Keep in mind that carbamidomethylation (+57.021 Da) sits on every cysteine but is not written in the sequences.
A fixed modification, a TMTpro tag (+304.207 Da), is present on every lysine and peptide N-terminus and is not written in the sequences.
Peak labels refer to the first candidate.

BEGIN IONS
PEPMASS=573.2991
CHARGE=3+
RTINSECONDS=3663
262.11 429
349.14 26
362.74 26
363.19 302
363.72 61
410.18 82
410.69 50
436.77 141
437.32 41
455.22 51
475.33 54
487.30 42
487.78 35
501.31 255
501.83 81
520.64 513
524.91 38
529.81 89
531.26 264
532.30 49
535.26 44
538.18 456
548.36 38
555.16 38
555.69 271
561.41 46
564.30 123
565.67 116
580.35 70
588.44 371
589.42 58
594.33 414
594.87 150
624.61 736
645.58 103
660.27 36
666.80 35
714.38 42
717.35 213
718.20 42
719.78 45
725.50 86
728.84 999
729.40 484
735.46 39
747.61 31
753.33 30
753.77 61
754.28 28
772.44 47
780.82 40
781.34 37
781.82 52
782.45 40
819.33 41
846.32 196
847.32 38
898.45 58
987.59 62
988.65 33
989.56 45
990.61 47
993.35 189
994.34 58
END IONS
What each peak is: 262.11 is y2, 531.26 is y5, 660.27 is y6, 717.35 is y7, 846.32 is y8, 993.35 is y9, 565.67 is y10++, 475.33 is b2, 588.44 is b3, 725.50 is b4, 363.19 is b4++, 436.77 is b5++, 501.31 is b6++, 529.81 is b7++, 594.33 is b8++, 728.84 is b11++, 772.44 is b12++, 532.30 is y5 13C, 589.42 is b3 13C, 718.20 is y7 13C, 847.32 is y8 13C, 994.34 is y9 13C
Proposed peptides: {"VAIHFEGEPGDSR": "99%"}
Modifications: only the fixed ones; Formula: C69[13C]7H117N19[15N]2O24; Precursor error: -0.1 ppm; Explained intensity: 50%; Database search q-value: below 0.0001; Stretches of unproven order: V1-A2, P9-D11

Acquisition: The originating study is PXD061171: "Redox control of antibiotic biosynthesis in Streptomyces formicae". Taxon: Streptomyces formicae. Sample details: material: whole-cell biomass; medium: SFM agar; time: 5 days growth. Enzymatic digestion was performed using trypsin. Which instrument and fragmentation? Orbitrap Eclipse and CID. Fragment tolerance: 0.5 m/z.